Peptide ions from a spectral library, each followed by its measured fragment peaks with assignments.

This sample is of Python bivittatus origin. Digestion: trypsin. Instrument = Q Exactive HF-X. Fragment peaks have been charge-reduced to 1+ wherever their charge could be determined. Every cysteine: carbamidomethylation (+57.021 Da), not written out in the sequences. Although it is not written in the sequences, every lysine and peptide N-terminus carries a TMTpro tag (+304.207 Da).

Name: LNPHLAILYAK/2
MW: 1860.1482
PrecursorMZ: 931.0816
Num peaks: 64
110.072 70 Imm-H
124.087 165
209.539 29
230.170 181
232.177 44
233.180 102
235.119 141 internal-PH
251.149 46 internal-HL
253.130 55
305.214 225 tag ion
322.187 32 internal-HLA
323.225 51
350.182 33
388.288 47
390.303 134 a1
418.298 381 b1
419.240 65 internal-PHLA
435.272 33 internal-HLAI
440.285 76
451.320 382 y1
464.270 35
468.278 316
504.348 88 a2
522.357 305 y2
532.342 726 b2
629.394 52 b3
645.409 73 internal-PHLAIL
646.368 29
678.414 29
679.417 46
685.421 366 y3
738.459 137 a4
749.425 48 b4-NH3
759.451 37
766.453 478 b4
798.505 363 y4
808.465 120
851.543 145 a5
879.539 317 b5
911.589 182 y5
950.574 475 b6
982.626 333 y6
1019.617 40
1035.665 47 a7
1063.658 313 b7
1095.710 177 y7
1168.683 39
1174.703 49
1176.743 215 b8
1178.668 31
1232.769 130 y8
1311.811 47 a9
1329.822 255 y9
1339.806 131 b9
1410.842 73 b10
1443.866 52 y10
1556.948 31
1631.992 39
1682.995 65
1688.013 36
1700.017 360
1705.035 528
1843.139 95
1861.157 999 precursor
Assignment confidence: 99%